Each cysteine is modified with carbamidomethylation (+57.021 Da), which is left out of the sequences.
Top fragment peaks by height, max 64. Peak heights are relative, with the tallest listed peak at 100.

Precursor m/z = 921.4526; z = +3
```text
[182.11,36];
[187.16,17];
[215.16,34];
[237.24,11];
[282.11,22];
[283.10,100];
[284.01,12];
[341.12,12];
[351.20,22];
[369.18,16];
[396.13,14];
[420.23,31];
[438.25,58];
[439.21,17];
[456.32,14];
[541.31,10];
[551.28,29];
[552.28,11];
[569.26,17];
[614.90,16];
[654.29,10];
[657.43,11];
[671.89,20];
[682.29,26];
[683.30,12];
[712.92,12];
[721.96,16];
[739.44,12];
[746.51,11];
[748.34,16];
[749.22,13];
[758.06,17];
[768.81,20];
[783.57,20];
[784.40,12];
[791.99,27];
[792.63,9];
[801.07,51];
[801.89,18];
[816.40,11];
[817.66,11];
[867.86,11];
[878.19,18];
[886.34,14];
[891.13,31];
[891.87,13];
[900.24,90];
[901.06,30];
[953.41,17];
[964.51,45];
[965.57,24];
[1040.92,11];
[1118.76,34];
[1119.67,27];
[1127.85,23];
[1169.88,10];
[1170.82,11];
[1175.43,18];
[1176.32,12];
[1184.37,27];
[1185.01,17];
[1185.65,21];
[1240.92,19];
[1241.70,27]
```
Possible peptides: no confident match
Measured neutral mass: 2761.336 Da

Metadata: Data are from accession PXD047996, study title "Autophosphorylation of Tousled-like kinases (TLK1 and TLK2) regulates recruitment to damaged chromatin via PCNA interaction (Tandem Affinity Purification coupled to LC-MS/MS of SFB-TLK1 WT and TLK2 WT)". Biological source: Homo sapiens. The study asks how Tousled-like kinases TLK1 and TLK2 are recruited to damaged chromatin. This dataset holds tandem affinity purification mass spectrometry of tagged wild-type TLK1 and TLK2 expressed in HEK293T cells to identify their interaction partners. SFB-tagged bait transfected into HEK293T; streptavidin then S-protein tandem affinity purification; short in-gel trypsin digestion; C18 nanoLC (Xselect CSH, 100 min) on Orbitrap Fusion, top-10 DDA with HCD, ion-trap MS2. Sample details: strain: HEK293T; material: cell lysate, soluble fraction; genotype: overexpression of SFB-tagged TLK1 wild type; treatment: bait SFB-TLK1; time: 24 hours after transfection; medium: DMEM with 10% fetal bovine serum; extract: tandem affinity purification (streptavidin, S-protein). Recorded on Orbitrap Fusion. Expect fragment mass errors of up to 0.5 m/z.